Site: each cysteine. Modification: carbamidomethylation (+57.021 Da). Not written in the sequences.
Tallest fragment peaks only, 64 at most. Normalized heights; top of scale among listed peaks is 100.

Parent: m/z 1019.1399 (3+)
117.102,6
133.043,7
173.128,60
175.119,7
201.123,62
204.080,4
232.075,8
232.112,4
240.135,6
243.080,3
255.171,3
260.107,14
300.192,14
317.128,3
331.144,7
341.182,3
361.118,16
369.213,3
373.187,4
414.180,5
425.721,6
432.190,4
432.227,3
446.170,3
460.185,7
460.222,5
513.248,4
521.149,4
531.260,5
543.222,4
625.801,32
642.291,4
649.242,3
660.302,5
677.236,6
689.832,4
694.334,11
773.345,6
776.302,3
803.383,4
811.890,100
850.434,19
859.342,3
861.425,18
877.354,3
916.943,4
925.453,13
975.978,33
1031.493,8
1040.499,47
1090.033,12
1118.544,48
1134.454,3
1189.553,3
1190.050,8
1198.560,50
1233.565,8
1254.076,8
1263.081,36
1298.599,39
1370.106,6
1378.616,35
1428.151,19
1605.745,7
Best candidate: TVVCAECGVETQVPFQPTSDRPVYCR, probability 0.99
Chemical formula: C129H203N37O43S3 | Mass error: -0.6 ppm | Intensity explained: 94% | Bond coverage: 17 of 25 | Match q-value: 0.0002 | Observed mass: 3054.398 Da | Termini: one end was not made by the enzyme
Interpreted peaks:
  811.890 y13++
  201.123 b2
  173.128 a2
  1198.560 y20++
  1118.544 y19++
  1040.499 y17++
  1298.599 y22++
  1263.081 y21++
  1378.616 y23++
  975.978 y16++
  625.801 y10++
  850.434 y6
  1428.151 y24++
  861.425 y14++
  361.118 internal-CAE
  300.192 b3
  260.107 internal-VC
  925.453 y15++
  1090.033 y18++
  694.334 y5
  1190.050 y20-NH3++
  1233.565 y10-NH3
  1031.493 y17-H2O++
  232.075 internal-CA
  1254.076 y21-H2O++
  1605.745 y13-NH3
  175.119 y1
  331.144 internal-VCA
  133.043 immonium C(cam)
  460.185 internal-VCAE
  1370.106 y23-NH3++
  425.721 y6++
  660.302 b6
  460.222 b4
  531.260 b5
  204.080 internal-CA-CO
  373.187 internal-PFQ
  916.943 y15-NH3++
  642.291 b6-H2O
  689.832 y11++
  521.149 internal-CAEC
  513.248 b5-H2O
  803.383 y13-NH3++
  232.112 internal-VC-CO
  877.354 b8
  446.170 internal-ECGV
  317.128 internal-CGV
  859.342 b8-H2O
  1189.553 y20-H2O++
  432.227 a4

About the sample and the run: The protein sample was treated with trypsin for digestion. The fragmentation method was HCD, and the measurements were made on Orbitrap Exploris 480.